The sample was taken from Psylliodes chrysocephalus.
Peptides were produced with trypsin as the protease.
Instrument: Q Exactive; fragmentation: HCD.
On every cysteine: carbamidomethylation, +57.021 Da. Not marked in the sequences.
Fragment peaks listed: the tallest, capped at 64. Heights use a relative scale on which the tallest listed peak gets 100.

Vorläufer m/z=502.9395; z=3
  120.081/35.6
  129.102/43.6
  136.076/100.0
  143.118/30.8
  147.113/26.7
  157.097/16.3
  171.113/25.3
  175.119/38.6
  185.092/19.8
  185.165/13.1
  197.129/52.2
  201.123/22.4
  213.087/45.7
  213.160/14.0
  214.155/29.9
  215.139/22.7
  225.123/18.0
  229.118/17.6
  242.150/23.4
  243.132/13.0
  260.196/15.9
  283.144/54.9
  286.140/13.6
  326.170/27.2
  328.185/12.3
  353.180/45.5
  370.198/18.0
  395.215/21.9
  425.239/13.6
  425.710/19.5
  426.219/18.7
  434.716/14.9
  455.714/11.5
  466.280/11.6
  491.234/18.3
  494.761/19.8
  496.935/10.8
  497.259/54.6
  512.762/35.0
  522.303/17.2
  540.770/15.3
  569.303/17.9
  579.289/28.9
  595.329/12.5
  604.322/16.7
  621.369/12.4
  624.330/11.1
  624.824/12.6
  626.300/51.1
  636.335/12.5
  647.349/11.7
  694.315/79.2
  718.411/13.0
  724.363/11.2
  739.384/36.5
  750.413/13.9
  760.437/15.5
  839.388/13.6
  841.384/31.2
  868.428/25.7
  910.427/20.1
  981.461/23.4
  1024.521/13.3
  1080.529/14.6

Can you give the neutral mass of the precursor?
In daltons, 1505.797, from (m/z − 1.00728) × 3.

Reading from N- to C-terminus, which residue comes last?
It is arginine (R).

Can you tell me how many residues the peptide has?
Peptide length = 13 residues.

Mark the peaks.
175.119: y1
214.155: a2
225.123: b2-NH3
242.150: b2
286.140: GVE internal
353.180: b3-NH3
370.198: y6++
425.710: y7-H2O++
426.219: y3
434.716: y7++
496.935: precursor-H2O+++
497.259: y4
512.762: y9++
522.303: b5-H2O
569.303: y10++
621.369: b6-H2O
624.330: y11-H2O++
624.824: y11-NH3++
626.300: y5
739.384: y6
750.413: b7-H2O
868.428: y7
1024.521: y9

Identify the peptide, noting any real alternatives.
QLQIGVELEANHR [high, 99%]

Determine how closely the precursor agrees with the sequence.
The m/z should be 502.9390 in theory, so the error is +1.1 ppm.

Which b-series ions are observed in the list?
b2.

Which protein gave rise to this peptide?
Uncharacterized protein (PSYICH_LOCUS6138, A0A9P0CTA2), residues 238 to 250.

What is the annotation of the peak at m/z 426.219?
m/z 426.219 is labelled y3, which refers to the last 3 residues (NHR), charge 1+.